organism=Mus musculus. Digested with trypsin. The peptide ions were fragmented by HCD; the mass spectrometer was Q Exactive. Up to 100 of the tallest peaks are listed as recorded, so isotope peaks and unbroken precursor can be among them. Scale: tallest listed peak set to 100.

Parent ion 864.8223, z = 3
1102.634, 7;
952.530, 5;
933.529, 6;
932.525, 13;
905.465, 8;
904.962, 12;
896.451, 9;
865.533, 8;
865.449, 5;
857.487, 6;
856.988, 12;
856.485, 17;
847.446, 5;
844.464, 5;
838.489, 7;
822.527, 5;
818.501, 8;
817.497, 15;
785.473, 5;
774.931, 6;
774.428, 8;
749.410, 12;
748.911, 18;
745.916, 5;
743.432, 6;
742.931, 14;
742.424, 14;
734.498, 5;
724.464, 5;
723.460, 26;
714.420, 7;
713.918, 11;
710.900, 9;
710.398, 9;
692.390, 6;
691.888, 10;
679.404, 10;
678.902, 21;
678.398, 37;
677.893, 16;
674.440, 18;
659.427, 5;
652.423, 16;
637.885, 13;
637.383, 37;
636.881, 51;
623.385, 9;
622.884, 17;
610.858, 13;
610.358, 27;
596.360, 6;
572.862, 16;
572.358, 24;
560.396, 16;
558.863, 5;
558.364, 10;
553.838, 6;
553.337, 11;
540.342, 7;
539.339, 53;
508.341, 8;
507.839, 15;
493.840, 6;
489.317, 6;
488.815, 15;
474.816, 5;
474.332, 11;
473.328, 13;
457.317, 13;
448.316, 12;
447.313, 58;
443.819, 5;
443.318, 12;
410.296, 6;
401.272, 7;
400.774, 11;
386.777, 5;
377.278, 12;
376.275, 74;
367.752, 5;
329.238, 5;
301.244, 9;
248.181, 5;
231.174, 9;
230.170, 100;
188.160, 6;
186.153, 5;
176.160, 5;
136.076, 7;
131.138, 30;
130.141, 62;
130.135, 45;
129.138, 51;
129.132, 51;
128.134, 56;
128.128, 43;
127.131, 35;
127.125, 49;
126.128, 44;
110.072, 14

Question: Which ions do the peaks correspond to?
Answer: {"376.275": "y1 +K(+229.16)", "447.313": "y2 +A", "560.396": "y3 +I", "674.440": "y4 +N", "817.497": "y5 +E(+14.02)", "932.525": "y6 +D", "1102.634": "y8 +GL", "329.238": "b1 +(+229.16)-V", "400.774": "b3(2+) +K(+229.16)N", "457.317": "b4(2+) +L", "507.839": "b5(2+) +T", "572.358": "b6(2+) +E", "636.881": "b7(2+) +E", "710.398": "b8(2+) +M(+15.99)", "745.916": "b9(2+) +A", "774.428": "b10(2+) +G", "301.244": "a1", "230.170": "whole tag", "126.128": "tag reporter", "127.125": "tag reporter", "127.131": "tag reporter", "128.128": "tag reporter", "128.134": "tag reporter", "129.132": "tag reporter", "129.138": "tag reporter", "130.135": "tag reporter", "130.141": "tag reporter", "131.138": "tag reporter", "231.174": "whole tag 13C", "377.278": "y1 13C", "401.272": "b3(2+) 13C", "448.316": "y2 13C", "508.341": "b5(2+) 13C", "572.862": "b6(2+) 13C", "637.383": "b7(2+) 13C", "637.885": "b7(2+) 13C2", "710.900": "b8(2+) 13C", "774.931": "b10(2+) 13C", "818.501": "y5 13C", "933.529": "y6 13C"}

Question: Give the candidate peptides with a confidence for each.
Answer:
1. (+229.16)-VK(+229.16)NLTEEM(+15.99)AGLDE(+14.02)NIAK(+229.16) - highly likely

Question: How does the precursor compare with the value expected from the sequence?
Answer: Taking 864.8222 as the calculated m/z, the error equals +0.1 ppm.